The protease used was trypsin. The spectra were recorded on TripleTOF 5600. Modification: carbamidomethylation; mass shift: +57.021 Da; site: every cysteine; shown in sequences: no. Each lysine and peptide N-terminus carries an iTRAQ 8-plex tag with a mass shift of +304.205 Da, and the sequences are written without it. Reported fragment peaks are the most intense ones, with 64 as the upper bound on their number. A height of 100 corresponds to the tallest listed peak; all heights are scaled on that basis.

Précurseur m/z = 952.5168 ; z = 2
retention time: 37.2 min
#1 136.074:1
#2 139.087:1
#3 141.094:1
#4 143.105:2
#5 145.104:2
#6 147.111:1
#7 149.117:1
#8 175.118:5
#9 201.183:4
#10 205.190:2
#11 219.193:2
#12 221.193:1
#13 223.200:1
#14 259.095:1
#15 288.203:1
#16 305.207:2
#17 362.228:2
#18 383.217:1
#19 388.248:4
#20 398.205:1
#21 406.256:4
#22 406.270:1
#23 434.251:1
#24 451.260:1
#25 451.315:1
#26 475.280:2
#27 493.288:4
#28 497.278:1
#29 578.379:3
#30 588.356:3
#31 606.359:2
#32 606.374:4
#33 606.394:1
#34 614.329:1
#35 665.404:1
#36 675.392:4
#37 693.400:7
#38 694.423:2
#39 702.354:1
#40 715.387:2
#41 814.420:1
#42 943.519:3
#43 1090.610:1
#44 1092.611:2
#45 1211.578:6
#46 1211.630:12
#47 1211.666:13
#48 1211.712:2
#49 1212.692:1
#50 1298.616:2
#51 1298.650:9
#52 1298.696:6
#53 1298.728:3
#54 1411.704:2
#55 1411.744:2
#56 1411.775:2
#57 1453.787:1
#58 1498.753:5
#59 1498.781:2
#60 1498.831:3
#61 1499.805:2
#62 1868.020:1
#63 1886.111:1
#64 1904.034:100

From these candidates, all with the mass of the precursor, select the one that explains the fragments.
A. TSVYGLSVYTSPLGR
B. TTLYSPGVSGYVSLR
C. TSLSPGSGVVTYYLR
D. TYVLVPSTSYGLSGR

The peptide is TSLSPGSGVVTYYLR (C). Match counts for b and y ions: 6 for A, 4 for B, 15 for C and 3 for D.

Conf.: confident
Fragment ions:
y1	175.118
y2	288.203
y3	451.260
y4	614.329
y5	715.387
y11	1211.630
y12	1298.696
y13	1411.744
y14	1498.781
b1	406.256
b2	493.288
b3	606.374
b4	693.400
b9	1090.610
b12	1453.787
b2-H2O	475.280
b3-H2O	588.356
b4-H2O	675.392
a3	578.379
prec-H2O²⁺	943.519
prec	1904.034
Imm-Y	136.074